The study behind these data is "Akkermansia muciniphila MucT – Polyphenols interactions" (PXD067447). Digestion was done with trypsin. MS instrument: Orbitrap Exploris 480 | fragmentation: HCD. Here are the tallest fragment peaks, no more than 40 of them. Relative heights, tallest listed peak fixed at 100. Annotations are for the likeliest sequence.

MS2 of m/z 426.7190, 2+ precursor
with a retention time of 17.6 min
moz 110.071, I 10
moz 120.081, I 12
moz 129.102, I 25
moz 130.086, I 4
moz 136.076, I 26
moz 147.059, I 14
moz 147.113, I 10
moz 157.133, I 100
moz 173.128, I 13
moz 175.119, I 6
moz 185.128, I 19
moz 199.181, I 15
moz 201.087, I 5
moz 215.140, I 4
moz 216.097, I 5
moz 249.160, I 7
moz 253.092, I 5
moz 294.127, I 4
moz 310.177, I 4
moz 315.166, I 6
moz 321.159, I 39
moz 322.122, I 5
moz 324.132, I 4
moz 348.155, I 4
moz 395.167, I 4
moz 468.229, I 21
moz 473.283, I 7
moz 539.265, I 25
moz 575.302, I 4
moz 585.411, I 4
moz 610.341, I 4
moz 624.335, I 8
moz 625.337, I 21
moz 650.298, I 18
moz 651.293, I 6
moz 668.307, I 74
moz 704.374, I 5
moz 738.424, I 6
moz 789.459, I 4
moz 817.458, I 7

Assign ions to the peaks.
imm(F) 120.08 | y1-H2O 129.10 | y1-NH3 130.09 | y1 147.11 | a2 157.13 | b2 185.13 | internal EA 201.09 | internal FC(+71.04)-CO 294.13 | y2 321.16 | internal FC(+71.04) 322.12 | internal EAF 348.16 | y3 468.23 | y4 539.27 | y5-H2O 650.30 | y5 668.31

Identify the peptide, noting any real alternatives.
AIEAFC(+71.04)K
ID confidence: 90%
Other possibilities: none

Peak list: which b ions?
b2.